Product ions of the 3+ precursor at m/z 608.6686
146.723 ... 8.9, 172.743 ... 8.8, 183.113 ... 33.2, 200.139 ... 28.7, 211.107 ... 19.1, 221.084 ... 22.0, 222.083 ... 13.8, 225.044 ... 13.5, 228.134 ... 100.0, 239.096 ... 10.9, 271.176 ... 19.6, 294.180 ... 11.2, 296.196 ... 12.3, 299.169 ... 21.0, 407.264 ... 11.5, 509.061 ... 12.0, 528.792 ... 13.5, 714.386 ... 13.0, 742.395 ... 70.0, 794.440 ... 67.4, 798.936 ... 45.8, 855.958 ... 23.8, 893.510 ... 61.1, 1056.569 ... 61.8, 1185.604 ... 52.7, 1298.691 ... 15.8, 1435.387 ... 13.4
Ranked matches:
* INIGGALEYVSK[+58.0055]NIFK, likely
Neutral mass: 1822.984 Da
Peak annotations:
200.139 → a2
211.107 → b2-NH3
228.134 → b2
294.180 → y2
299.169 → int IGGA
407.264 → y3
528.792 → y8++
742.395 → y13++
794.440 → y6
798.936 → y14++
855.958 → y15++
893.510 → y7
1056.569 → y8
1185.604 → y9
1298.691 → y10

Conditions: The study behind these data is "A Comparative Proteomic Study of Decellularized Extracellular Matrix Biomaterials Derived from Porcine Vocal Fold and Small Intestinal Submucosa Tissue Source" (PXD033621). The sample is from Sus scrofa. Conditions of this sample: material: small intestinal submucosa; treatment: decellularized (commercial). Proteolytic enzyme: trypsin. Spectra from Orbitrap Fusion.